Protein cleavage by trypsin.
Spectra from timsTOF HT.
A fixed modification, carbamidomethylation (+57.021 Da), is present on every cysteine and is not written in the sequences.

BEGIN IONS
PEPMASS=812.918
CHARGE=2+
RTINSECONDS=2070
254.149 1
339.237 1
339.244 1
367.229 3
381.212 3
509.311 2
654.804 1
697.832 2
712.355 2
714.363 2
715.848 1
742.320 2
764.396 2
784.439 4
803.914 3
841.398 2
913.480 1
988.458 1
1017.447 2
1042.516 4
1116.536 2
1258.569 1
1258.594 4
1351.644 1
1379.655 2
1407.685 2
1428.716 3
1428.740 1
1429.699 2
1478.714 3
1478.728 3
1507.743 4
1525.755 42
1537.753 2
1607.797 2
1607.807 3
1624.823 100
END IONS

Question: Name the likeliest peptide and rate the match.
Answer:
  VPGISEEEFQKYAK, probability 99%

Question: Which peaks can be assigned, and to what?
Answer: 381.212 (y3+), 509.311 (y4+), 784.439 (y6+), 913.480 (y7+), 1042.516 (y8+), 1258.594 (y10+), 1428.716 (y12+), 1525.755 (y13+), 254.149 (b3+), 367.229 (b4+), 712.355 (b7+), 841.398 (b8+), 988.458 (b9+), 1116.536 (b10+), 1407.685 (b12+), 1478.714 (b13+), 1507.743 (y13-H2O+), 339.237 (a4+), 803.914 (precursor-H2O++), 1624.823 (precursor+)